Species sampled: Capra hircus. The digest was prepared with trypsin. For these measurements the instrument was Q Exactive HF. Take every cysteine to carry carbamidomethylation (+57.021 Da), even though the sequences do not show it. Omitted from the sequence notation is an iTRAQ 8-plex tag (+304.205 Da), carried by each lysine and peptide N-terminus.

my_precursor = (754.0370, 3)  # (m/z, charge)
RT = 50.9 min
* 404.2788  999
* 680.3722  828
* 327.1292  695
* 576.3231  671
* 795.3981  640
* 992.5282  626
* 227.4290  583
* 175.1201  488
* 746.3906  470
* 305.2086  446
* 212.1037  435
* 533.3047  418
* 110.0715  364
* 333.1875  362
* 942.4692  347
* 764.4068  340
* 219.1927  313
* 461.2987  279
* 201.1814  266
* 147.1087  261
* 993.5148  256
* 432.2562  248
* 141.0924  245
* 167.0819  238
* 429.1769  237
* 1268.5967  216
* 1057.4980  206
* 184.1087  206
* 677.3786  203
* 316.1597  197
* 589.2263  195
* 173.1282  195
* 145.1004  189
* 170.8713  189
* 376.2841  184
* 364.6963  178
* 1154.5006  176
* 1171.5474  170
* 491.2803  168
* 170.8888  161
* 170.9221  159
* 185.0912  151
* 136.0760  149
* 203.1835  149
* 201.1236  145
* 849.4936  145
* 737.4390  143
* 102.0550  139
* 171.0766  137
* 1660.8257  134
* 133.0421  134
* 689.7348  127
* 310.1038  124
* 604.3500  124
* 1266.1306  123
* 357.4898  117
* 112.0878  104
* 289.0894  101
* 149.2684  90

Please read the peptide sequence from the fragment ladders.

Precursor record: m/z 754.0370 | charge 3+ | neutral mass 2259.089 Da.

The y series is read from the C-terminus and starts from water plus a proton (19.018):
y1 175.1201: +156.1023 = R
y3 333.1875: +158.0674 = perhaps A + S, or G + T (order unknown)
y4 432.2562: +99.0687 = V
y5 533.3047: +101.0485 = T
y6 680.3722: +147.0675 = F
y7 795.3981: +115.0259 = D
y8 942.4692: +147.0711 = F
y9 1057.4980: +115.0288 = D
y10 1171.5474: +114.0494 = N
y11 1268.5967: +97.0493 = P
Taking the last y ion from MH+ leaves 991.50 = a gap, not read here

b ladder from the N-terminus, baseline proton = 1.007:
b1 404.2788: +403.2715 = V with the terminal +304.21
b2 461.2987: +57.0199 = G
b3 576.3231: +115.0244 = D
b4 677.3786: +101.0555 = T
b5 764.4068: +87.0282 = S
b7 992.5282: +228.1214 = perhaps D + L/I, or E + V (order unknown)

Combined: VGDTS[228.1214]PNDFDFTV[158.0674]R. These steps give only the mass of each gap.

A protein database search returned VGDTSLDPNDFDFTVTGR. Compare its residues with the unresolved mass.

LD accounts for the 228.1214 gap (calc. 228.111).
TG accounts for the 158.0674 gap (calc. 158.069).
Its calculated mass is 2259.096 Da, and the precursor gives 2259.089.

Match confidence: 99%
Ion assignments: b_1+ 404.2788, y_6+ 680.3722, internal DPN 327.1292, b_3+ 576.3231, y_7+ 795.3981, b_7+ 992.5282, y_1+ 175.1201, b_5-H2O+ 746.3906, internal PN 212.1037, y_5+ 533.3047, y_3+ 333.1875, y_8+ 942.4692, b_5+ 764.4068, b_2+ 461.2987, y_4+ 432.2562, y_11+ 1268.5967, y_9+ 1057.4980, internal PN-CO 184.1087, b_4+ 677.3786, y_3-NH3+ 316.1597, internal PNDFD 589.2263, internal SL-CO 173.1282, a_1+ 376.2841, y_10-NH3+ 1154.5006, y_10+ 1171.5474, internal SL 201.1236, immonium R-NH3 112.0878